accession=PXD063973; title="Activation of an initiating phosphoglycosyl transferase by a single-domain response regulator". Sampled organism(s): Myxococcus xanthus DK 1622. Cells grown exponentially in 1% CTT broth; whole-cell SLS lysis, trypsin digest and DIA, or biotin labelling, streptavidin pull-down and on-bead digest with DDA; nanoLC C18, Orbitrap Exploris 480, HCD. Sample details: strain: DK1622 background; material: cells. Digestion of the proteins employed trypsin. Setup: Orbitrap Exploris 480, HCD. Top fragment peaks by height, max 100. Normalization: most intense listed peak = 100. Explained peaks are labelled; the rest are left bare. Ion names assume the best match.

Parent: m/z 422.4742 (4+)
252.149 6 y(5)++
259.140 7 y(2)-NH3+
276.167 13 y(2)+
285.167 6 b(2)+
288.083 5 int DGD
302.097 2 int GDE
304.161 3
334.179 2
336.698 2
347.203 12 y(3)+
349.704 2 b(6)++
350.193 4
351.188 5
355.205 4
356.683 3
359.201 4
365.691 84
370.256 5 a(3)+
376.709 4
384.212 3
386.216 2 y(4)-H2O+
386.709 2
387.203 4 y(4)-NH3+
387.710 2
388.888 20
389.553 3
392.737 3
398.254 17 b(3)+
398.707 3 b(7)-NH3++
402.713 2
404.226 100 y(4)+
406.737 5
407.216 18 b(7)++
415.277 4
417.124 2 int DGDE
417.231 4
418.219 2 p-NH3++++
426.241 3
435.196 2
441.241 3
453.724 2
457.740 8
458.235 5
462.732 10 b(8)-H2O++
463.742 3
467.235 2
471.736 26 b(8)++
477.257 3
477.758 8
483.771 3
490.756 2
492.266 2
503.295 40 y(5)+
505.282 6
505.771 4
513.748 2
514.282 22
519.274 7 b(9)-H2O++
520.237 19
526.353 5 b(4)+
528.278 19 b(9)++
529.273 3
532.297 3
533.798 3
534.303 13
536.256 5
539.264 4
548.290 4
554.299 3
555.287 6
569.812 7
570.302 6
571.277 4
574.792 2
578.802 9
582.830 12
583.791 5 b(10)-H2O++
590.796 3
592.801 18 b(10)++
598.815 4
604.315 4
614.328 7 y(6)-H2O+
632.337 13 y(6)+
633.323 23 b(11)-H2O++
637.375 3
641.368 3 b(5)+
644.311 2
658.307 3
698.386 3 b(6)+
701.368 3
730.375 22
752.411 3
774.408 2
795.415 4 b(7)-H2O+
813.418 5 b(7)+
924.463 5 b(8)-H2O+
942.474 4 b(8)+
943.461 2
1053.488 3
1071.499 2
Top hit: RQLKDGDELEVGATR
Confidence in the match: 0.99
Modified residues: none | Molecular formula: C69H119N23O26 | Precursor error: -1.2 ppm | Explained intensity: 50% | Backbone bonds with an ion: 12 of 14 | Source protein: FHA domain protein (MXAN_2464, Q1D9I9) | Species: Myxococcus xanthus | Order not fixed by the main ion series: R1-Q2, T14-R15